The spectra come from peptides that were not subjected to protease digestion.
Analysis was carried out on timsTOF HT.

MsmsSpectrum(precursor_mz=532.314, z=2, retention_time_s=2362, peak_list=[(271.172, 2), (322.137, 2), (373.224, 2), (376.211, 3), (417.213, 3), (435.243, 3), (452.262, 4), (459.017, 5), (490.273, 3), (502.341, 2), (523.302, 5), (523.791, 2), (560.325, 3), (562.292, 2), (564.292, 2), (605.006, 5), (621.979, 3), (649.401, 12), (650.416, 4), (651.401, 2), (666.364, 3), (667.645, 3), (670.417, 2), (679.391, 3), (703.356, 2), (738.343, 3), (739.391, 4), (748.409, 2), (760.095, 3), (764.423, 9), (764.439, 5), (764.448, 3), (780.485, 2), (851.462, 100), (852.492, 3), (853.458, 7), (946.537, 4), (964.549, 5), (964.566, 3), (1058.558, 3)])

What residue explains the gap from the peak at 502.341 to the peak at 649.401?
A gap of 147.060 fits phenylalanine (F), residue mass 147.068.

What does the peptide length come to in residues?
Length: 9 residues.

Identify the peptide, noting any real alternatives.
#1 VISDFITRL (secure, 99%)

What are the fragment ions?
271.172 (y2-NH3), 502.341 (y4), 523.302 (precursor-H2O^2+), 523.791 (precursor-NH3^2+), 562.292 (b5), 649.401 (y5), 764.423 (y6), 851.462 (y7), 946.537 (y8-H2O), 964.549 (y8)

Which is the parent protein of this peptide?
Sterol 26-hydroxylase, mitochondrial (Cyp27a1, Q9DBG1), residues 183 to 191.

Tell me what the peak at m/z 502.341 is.
m/z 502.341 is labelled y4, which refers to the last 4 residues (ITRL), charge 1+.

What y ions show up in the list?
y4, y5, y6, y7 and y8.

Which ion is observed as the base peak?
The ion at m/z 851.462 is y7, corresponding to the last 7 residues (SDFITRL), charge 1+.